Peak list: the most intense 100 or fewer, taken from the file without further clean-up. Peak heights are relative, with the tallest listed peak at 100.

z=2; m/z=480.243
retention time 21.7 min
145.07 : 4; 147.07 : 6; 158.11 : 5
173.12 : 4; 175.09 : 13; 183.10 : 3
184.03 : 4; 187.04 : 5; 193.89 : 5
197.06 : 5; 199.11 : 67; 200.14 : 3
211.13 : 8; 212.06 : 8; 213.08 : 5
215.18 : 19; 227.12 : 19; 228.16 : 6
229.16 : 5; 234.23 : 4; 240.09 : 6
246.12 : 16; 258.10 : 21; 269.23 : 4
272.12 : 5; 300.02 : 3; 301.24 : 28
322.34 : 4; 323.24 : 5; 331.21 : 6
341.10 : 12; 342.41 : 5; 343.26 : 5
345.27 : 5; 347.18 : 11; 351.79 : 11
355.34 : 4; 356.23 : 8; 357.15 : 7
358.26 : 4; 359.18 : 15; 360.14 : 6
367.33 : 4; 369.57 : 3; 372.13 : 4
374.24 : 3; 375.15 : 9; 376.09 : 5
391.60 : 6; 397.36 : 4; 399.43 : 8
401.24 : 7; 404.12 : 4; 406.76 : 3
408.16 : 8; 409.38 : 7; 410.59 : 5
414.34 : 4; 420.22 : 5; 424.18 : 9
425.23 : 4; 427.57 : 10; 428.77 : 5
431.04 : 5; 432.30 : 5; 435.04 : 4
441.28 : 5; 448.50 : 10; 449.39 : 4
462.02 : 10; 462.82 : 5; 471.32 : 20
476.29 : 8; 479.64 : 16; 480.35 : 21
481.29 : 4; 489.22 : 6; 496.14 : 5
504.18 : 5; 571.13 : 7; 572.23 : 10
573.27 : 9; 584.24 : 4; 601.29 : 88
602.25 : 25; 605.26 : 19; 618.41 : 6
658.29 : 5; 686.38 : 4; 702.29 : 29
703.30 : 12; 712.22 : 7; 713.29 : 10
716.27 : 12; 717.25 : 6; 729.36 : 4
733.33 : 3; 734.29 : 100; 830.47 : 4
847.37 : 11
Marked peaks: [(601.29, "y5"), (702.29, "y6"), (301.24, "y5^2"), (602.25, "y5+i"), (258.10, "b3"), (471.32, "prec-H2O^2"), (246.12, "y2"), (359.18, "b4"), (175.09, "y1"), (341.10, "b4-H2O"), (703.30, "y6+i"), (351.79, "y6^2"), (375.15, "y3"), (240.09, "b3-H2O"), (504.18, "y4"), (158.11, "y1-NH3"), (145.07, "b2"), (584.24, "y5-NH3")]
Candidate: SGLTPEEAR
P(correct): 99%
Mods: none; Chemical formula: C39H66N12O16; Calculated mass: 958.4720 Da; Explained intensity: 32%; Bonds covered: 7 of 8; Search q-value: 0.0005; Protein's organism: Homo sapiens; Precursor neutral mass: 958.471 Da; Residues whose order the peaks leave open: S1-G2

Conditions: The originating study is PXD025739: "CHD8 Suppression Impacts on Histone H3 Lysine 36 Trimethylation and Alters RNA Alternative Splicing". Sample species: Homo sapiens. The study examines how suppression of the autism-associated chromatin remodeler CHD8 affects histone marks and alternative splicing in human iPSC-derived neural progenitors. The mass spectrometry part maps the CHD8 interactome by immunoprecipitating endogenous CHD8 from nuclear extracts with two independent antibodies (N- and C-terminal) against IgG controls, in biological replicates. Recorded for this sample: strain: iPSC-derived neural progenitor line GM8330-8; material: nuclear fraction; treatment: CHD8 immunoprecipitation (antibody NB100-60417, N-terminal); extract: co-immunoprecipitate, in-gel trypsin digest. Protease: trypsin. Mass spectrometer: Orbitrap Fusion. Fragmentation method: HCD. Fragment tolerance: 0.5 m/z.